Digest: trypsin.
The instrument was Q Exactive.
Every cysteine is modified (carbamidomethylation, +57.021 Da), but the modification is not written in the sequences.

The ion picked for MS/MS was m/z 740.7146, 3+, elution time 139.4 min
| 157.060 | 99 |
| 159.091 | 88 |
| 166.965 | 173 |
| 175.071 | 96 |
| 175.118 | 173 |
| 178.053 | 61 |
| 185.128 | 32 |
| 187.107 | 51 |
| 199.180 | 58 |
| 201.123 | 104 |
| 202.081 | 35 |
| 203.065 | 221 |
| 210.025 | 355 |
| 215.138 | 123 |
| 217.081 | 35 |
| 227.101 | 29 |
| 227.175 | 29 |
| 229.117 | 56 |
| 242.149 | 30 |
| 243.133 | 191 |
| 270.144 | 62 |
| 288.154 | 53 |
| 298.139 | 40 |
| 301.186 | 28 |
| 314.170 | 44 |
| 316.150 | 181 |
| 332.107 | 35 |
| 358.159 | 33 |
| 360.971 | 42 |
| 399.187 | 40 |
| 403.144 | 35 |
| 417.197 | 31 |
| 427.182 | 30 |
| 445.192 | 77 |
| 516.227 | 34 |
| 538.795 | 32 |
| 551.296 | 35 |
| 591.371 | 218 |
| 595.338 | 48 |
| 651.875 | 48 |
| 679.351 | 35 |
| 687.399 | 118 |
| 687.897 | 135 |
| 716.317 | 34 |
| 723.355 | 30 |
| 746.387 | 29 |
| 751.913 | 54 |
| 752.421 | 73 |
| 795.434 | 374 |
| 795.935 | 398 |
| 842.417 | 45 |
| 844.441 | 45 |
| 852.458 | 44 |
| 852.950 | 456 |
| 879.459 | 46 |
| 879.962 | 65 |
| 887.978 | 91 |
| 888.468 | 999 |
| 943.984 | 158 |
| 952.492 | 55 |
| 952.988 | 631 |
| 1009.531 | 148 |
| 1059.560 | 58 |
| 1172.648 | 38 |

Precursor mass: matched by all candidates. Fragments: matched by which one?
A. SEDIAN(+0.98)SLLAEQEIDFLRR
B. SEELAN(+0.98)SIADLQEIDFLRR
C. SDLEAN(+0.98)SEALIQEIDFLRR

C; SDLEAN(+0.98)SEALIQEIDFLRR.

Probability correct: 0.90
Annotated peaks: 175.071 is a2 | 175.118 is y1 | 185.128 is internal-AL | 199.180 is internal-LI-CO | 201.123 is internal-DL-CO | 203.065 is b2 | 215.138 is internal-LE-CO | 217.081 is internal-SE | 227.175 is internal-LI | 229.117 is internal-DL | 242.149 is internal-IQ | 243.133 is internal-LE | 288.154 is a3 | 298.139 is b3-H2O | 314.170 is internal-LEA | 316.150 is b3 | 332.107 is internal-N(+0.98)SE | 358.159 is internal-DLE | 403.144 is internal-EAN(+0.98)S | 417.197 is a4 | 427.182 is b4-H2O | 445.192 is b4 | 516.227 is b5 | 538.795 is y8²⁺ | 591.371 is y4 | 595.338 is y9²⁺ | 651.875 is y10²⁺ | 687.399 is y11²⁺ | 687.897 is y11²⁺ 13C | 751.913 is y12²⁺ | 752.421 is y12²⁺ 13C | 795.434 is y13²⁺ | 795.935 is y13²⁺ 13C | 844.441 is y14-NH3²⁺ | 852.950 is y14²⁺ | 879.459 is y15-H2O²⁺ | 879.962 is y15-NH3²⁺ | 888.468 is y15²⁺ | 943.984 is y16-H2O²⁺ | 952.988 is y16²⁺ | 1009.531 is y17²⁺ | 1059.560 is y8-NH3 | 1172.648 is y9-NH3